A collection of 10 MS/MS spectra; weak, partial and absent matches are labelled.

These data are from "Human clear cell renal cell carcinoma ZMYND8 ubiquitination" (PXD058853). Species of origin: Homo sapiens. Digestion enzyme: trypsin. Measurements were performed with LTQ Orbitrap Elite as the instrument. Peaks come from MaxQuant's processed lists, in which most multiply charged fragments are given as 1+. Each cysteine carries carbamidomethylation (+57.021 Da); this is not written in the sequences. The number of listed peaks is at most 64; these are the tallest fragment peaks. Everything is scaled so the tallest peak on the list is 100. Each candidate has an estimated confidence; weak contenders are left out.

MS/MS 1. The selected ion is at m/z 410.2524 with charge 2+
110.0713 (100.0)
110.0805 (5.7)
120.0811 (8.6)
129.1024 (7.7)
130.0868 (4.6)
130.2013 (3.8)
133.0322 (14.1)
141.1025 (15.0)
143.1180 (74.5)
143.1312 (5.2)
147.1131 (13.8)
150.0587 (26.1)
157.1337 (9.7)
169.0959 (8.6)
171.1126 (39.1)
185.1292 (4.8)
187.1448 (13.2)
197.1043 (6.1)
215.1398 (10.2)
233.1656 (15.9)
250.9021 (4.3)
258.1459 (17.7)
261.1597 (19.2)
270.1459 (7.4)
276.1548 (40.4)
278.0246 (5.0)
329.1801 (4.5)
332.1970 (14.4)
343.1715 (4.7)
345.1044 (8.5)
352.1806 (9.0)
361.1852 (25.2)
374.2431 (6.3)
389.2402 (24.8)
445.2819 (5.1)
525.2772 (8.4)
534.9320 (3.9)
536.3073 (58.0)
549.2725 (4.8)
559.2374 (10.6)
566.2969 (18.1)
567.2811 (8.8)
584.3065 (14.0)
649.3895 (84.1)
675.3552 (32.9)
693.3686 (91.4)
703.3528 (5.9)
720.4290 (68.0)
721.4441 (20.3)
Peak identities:
147.1131 → y(1)
276.1548 → y(2)
389.2402 → y(3)
536.3073 → y(4)
649.3895 → y(5)
720.4290 → y(6)
171.1126 → b(2)
129.1024 → y(1)-18
130.0868 → y(1)-17
258.1459 → y(2)-18
143.1180 → a(2)
157.1337 → int. AI-28
185.1292 → int. AI
233.1656 → int. IF-28
261.1597 → int. IF
332.1970 → int. AIF
374.2431 → int. IFI
445.2819 → int. AIFI
120.0811 → immonium F
Likeliest peptide: VAIFIEK
Estimated confidence: probable
PTMs: none; Elemental formula: C40H66N8O10; Theoretical neutral mass: 818.4902 Da; Precursor error: +0.1 ppm; Bonds covered: 6 of 6; Order not shown by the fragments: none

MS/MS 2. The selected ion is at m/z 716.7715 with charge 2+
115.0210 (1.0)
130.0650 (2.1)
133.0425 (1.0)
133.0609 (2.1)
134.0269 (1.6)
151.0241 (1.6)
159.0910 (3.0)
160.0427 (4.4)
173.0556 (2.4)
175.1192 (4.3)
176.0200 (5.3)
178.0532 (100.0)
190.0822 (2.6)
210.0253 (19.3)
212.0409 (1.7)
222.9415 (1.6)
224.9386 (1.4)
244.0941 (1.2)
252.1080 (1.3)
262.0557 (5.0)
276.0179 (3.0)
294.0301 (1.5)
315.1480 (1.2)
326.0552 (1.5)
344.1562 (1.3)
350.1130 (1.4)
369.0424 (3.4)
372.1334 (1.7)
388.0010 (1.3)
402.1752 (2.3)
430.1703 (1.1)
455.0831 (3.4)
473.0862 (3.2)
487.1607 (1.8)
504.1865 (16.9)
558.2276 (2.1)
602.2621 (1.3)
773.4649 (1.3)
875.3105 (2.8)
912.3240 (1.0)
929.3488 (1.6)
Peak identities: -
Likeliest peptide: not identified

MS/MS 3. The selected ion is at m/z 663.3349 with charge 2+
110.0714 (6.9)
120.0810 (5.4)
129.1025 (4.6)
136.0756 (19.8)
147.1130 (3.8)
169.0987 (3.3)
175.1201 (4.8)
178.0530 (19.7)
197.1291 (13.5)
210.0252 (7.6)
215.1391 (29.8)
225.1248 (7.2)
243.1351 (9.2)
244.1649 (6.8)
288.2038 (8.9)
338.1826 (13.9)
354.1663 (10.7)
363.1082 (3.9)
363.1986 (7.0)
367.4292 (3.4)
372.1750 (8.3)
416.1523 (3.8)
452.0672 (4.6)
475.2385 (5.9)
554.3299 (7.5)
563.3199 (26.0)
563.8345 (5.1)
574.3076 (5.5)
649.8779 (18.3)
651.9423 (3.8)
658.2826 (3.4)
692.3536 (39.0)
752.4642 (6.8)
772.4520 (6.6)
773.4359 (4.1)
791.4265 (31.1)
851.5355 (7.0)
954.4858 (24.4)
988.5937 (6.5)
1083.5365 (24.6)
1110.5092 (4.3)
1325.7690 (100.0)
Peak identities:
175.1201 → y(1)
363.1986 → y(3)
563.3199 → y(5)
692.3536 → y(6)
791.4265 → y(7)
954.4858 → y(8)
1083.5365 → y(9)
243.1351 → b(2)
372.1750 → b(3)
225.1248 → b(2)-18
354.1663 → b(3)-18
215.1391 → a(2)
136.0756 → immonium Y
Likeliest peptide: EIEYVETVTSR
Estimated confidence: probable
PTMs: none; Elemental formula: C57H92N14O22; Theoretical neutral mass: 1324.6511 Da; Precursor error: +3.2 ppm; Bonds covered: 7 of 10; Order not shown by the fragments: E1-I2, T7-V8, T9-S10

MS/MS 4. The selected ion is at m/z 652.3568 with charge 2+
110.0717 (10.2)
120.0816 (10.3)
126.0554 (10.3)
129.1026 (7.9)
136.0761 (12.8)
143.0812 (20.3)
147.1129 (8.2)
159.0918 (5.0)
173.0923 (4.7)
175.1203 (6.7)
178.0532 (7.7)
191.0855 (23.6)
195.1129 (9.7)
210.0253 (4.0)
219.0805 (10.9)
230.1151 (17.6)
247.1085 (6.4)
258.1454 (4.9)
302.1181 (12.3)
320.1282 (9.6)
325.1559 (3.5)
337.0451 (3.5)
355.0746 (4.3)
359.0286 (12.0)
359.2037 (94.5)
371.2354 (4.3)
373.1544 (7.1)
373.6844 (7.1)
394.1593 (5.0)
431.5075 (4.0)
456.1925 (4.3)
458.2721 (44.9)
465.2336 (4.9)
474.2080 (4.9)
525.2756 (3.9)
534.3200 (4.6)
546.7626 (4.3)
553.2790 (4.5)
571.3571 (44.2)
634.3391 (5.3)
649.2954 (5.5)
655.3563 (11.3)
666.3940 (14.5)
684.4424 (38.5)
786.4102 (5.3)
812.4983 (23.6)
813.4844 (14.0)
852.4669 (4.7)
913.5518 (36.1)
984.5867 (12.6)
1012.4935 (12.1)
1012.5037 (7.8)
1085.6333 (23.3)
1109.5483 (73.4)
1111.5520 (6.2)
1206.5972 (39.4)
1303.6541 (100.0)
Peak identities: -
Likeliest peptide: unassigned

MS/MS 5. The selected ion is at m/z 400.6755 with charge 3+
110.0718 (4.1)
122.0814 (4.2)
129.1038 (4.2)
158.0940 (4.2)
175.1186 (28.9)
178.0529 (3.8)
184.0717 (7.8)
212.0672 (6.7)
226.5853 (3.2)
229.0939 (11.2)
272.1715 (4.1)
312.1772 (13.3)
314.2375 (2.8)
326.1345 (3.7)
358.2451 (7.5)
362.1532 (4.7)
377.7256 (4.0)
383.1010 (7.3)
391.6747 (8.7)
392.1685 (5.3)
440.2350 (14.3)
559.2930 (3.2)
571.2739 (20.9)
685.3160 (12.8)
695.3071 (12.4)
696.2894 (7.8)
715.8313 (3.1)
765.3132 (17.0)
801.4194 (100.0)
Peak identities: -
Likeliest peptide: not identified

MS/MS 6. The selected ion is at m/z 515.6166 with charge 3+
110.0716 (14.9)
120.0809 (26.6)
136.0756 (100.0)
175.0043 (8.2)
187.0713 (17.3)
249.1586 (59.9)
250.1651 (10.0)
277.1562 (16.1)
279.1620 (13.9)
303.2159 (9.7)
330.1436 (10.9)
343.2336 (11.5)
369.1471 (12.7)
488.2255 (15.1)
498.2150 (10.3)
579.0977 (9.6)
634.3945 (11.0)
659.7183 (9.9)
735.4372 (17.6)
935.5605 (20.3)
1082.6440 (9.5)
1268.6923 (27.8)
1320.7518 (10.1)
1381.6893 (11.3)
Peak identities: -
Likeliest peptide: unassigned

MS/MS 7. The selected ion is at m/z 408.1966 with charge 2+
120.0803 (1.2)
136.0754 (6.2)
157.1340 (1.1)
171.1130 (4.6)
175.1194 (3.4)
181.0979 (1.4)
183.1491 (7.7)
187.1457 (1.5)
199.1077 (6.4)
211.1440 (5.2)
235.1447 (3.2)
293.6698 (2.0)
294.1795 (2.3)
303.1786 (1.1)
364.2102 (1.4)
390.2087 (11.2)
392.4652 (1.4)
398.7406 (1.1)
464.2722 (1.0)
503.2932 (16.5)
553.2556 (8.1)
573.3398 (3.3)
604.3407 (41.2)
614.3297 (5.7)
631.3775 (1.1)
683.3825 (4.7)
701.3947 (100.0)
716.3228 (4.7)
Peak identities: -
Likeliest peptide: unassigned

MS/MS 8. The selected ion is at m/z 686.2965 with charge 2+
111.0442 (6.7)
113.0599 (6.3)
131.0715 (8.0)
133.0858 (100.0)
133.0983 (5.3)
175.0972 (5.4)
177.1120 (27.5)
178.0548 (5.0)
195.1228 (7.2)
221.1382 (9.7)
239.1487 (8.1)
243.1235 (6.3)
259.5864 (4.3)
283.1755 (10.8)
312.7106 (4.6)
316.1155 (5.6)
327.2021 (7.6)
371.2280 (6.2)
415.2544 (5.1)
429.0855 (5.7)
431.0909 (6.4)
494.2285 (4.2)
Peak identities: -
Likeliest peptide: no reliable match

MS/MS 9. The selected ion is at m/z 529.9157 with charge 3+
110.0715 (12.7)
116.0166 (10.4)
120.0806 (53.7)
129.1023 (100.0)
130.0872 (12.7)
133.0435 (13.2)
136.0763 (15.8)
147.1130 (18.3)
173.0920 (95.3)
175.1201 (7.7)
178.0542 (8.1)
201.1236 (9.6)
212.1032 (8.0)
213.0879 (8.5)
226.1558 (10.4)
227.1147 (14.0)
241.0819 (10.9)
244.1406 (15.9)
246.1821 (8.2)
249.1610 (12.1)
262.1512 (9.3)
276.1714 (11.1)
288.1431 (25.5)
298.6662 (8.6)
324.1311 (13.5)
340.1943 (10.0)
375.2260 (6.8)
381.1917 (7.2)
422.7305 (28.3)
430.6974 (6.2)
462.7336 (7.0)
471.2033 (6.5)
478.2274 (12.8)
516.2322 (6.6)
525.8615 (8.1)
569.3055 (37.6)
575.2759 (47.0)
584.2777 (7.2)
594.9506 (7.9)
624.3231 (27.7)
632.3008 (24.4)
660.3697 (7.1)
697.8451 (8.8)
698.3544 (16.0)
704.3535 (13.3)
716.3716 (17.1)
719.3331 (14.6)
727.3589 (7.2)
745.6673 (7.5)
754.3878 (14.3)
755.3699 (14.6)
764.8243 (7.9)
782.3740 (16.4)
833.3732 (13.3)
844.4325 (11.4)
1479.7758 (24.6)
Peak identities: -
Likeliest peptide: unidentified

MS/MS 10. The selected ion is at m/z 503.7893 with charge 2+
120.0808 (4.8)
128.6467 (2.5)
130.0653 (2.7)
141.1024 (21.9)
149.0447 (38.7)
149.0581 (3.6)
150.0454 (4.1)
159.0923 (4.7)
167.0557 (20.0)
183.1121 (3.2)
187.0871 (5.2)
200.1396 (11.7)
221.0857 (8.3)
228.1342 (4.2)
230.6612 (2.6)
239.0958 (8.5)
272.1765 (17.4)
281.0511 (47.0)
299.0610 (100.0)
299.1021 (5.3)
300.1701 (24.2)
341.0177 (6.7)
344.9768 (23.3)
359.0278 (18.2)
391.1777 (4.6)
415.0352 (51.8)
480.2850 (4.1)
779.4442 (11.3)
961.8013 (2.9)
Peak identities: -
Likeliest peptide: no confident match